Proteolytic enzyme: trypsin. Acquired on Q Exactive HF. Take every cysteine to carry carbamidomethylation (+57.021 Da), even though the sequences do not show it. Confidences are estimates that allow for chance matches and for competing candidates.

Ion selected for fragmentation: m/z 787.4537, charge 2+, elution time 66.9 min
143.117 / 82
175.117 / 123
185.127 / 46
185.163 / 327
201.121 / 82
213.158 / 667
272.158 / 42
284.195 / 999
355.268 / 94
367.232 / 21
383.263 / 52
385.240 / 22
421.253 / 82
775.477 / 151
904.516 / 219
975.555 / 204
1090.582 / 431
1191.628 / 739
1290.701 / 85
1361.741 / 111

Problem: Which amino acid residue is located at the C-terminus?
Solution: The residue is arginine (R).

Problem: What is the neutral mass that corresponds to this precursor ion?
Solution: In daltons, 1572.893, from (m/z − 1.00728) × 2.

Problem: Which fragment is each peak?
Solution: 175.12 -> y1; 421.25 -> y3; 775.48 -> y7; 904.52 -> y8; 975.56 -> y9; 1090.58 -> y10; 1191.63 -> y11; 1290.70 -> y12; 1361.74 -> y13; 213.16 -> b2; 284.20 -> b3; 383.26 -> b4; 185.16 -> a2; 355.27 -> a4; 185.13 -> internal LA; 201.12 -> internal VT; 272.16 -> internal AVT; 385.24 -> internal LAVT

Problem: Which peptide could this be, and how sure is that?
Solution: VLAVTDAEAAIVFVR (firm)